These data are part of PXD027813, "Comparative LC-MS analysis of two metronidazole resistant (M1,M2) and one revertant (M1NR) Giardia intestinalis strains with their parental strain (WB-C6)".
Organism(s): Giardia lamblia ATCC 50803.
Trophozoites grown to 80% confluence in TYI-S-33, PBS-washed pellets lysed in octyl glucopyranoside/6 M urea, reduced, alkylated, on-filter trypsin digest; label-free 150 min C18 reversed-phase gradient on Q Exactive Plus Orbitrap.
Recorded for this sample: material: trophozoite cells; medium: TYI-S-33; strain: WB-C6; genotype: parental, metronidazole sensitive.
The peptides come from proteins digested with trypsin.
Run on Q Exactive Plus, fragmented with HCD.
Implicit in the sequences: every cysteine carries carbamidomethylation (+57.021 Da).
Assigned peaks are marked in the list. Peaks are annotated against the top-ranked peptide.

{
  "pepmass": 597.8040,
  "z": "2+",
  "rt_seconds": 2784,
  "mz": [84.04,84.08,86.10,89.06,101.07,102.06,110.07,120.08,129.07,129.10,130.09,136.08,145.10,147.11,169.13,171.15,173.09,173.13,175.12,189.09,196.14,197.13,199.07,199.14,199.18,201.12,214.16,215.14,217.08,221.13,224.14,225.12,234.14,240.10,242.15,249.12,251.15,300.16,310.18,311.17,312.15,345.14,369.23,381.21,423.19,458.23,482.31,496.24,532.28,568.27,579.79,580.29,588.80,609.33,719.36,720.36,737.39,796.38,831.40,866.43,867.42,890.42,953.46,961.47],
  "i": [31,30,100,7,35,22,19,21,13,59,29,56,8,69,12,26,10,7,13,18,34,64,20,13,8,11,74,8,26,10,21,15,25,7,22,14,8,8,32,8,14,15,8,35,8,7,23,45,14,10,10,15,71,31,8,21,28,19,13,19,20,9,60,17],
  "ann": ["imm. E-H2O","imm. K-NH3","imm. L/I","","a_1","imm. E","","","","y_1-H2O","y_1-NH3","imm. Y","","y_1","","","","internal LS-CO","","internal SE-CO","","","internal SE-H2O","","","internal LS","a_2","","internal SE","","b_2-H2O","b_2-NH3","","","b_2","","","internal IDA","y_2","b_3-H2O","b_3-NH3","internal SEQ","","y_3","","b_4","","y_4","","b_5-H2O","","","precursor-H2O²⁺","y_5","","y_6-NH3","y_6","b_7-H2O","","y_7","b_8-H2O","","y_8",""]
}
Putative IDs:
1. QLSEQIDAYK (confident)
Monoisotopic mass: 1193.5928 Da
Explained intensity: 71%
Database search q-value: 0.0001
Protein match: Ankyrin repeat protein 3 (GL50803_0061564, A0A644EY11)
Residues: 411-420
Protein's organism: Giardia intestinalis
Observed mass: 1193.593 Da
Order not shown by the fragments: Q1-L2